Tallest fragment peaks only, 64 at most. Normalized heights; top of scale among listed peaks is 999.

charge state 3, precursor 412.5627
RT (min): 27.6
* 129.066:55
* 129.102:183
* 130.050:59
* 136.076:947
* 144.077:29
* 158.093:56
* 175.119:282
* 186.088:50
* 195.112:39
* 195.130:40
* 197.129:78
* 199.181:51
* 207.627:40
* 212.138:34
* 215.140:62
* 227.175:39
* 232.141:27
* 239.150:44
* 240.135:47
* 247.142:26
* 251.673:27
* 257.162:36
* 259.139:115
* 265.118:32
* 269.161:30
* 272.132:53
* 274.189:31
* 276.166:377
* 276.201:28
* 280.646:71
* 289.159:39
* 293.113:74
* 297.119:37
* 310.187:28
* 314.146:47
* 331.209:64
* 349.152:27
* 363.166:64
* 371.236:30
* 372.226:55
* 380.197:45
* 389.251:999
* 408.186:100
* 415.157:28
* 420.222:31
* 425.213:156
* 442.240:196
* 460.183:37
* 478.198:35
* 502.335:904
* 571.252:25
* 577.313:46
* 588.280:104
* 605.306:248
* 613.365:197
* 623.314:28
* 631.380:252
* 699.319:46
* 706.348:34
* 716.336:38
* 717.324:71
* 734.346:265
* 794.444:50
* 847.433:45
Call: KQGQYEILTR (confidence 99%)
PTMs: none
Elemental formula: C54H90N16O17
Mass error: -0.6 ppm
Backbone bonds with an ion: 7 of 9
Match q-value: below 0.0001
Residues the ladder does not order: K1-Q2, G3-Q4
Fragment assignments:
* 129.066:55 ?
* 129.102:183 ?
* 130.050:59 ?
* 136.076:947 immonium Y
* 144.077:29 ?
* 158.093:56 y1-NH3
* 175.119:282 y1
* 186.088:50 int(QG)
* 195.112:39 ?
* 195.130:40 y3^2
* 197.129:78 int(LT-H2O)
* 199.181:51 int(IL-CO)
* 207.627:40 ?
* 212.138:34 ?
* 215.140:62 int(LT)
* 227.175:39 int(IL)
* 232.141:27 ?
* 239.150:44 b2-H2O
* 240.135:47 b2-NH3
* 247.142:26 ?
* 251.673:27 y4^2
* 257.162:36 b2
* 259.139:115 y2-NH3
* 265.118:32 int(YE-CO)
* 269.161:30 ?
* 272.132:53 ?
* 274.189:31 ?
* 276.166:377 y2
* 276.201:28 ?
* 280.646:71 ?
* 289.159:39 ?
* 293.113:74 int(YE)
* 297.119:37 ?
* 310.187:28 ?
* 314.146:47 int(QGQ)
* 331.209:64 ?
* 349.152:27 int(GQY)
* 363.166:64 ?
* 371.236:30 y3-H2O
* 372.226:55 y3-NH3
* 380.197:45 ?
* 389.251:999 y3
* 408.186:100 ?
* 415.157:28 ?
* 420.222:31 ?
* 425.213:156 b4-NH3
* 442.240:196 b4
* 460.183:37 ?
* 478.198:35 int(GQYE)
* 502.335:904 y4
* 571.252:25 ?
* 577.313:46 a5
* 588.280:104 b5-NH3
* 605.306:248 b5
* 613.365:197 y5-H2O
* 623.314:28 ?
* 631.380:252 y5
* 699.319:46 ?
* 706.348:34 ?
* 716.336:38 b6-H2O
* 717.324:71 b6-NH3
* 734.346:265 b6
* 794.444:50 y6
* 847.433:45 b7

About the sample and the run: The sample was prepared from Dicentrarchus labrax. Sample details: material: blood serum. Protein digestion was performed with trypsin. The spectra were recorded on Orbitrap Exploris 480.